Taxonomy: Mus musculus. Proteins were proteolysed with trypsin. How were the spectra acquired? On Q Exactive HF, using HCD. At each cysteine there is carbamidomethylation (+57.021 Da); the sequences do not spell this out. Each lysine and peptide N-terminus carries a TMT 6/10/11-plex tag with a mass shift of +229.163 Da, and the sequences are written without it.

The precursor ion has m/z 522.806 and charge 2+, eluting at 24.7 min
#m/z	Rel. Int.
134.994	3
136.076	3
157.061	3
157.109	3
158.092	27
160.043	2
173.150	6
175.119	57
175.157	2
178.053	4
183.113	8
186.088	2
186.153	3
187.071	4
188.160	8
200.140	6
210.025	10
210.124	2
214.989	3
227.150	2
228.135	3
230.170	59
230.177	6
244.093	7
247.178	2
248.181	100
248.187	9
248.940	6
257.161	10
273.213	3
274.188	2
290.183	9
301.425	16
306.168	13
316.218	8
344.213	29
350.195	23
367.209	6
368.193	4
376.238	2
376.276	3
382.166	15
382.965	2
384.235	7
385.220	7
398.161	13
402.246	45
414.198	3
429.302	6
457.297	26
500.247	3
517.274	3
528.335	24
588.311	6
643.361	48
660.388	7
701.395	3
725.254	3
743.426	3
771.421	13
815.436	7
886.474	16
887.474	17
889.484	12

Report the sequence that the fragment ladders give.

The precursor at m/z 522.806 with charge 2+ has a neutral mass of 1043.597 Da.

We read the y series from the C-terminus, starting from water plus a proton (19.018):
y1 175.119: +156.101 = R
y2 274.188: +99.069 = V
y3 402.246: +128.058 = Q
y4 517.274: +115.028 = D
y5 588.311: +71.037 = A
y6 701.395: +113.084 = L/I
Last y ion to MH+: 343.21 = N with the terminal +229.16

b-ion series, N-terminus onward, starting at 1.007 (a proton):
b1 344.213: +343.206 = N with the terminal +229.16
b2 457.297: +113.084 = L/I
b3 528.335: +71.038 = A
b4 643.361: +115.026 = D
b5 771.421: +128.060 = Q
MH+ less water exceeds the last b ion by 255.17, corresponding to possibly R + V

The peptide that matches is NIADQVR, with a calculated mass of 1043.593 Da. Note that the steps do not separate L from I.

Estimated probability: 99%
Explained peaks: 230.170 is tag ion; 175.119 is y1+; 643.361 is b4+; 402.246 is y3+; 344.213 is b1+; 158.092 is y1-NH3+; 457.297 is b2+; 528.335 is b3+; 771.421 is b5+; 257.161 is y2-NH3+; 316.218 is a1+; 385.220 is y3-NH3+; 244.093 is DQ internal; 384.235 is y3-H2O+; 200.140 is QV-CO internal; 588.311 is y5+; 429.302 is a2+; 187.071 is AD internal; 743.426 is a5+; 414.198 is ADQV internal; 701.395 is y6+; 228.135 is QV internal; 517.274 is y4+; 157.109 is y1-H2O+; 500.247 is y4-NH3+; 274.188 is y2+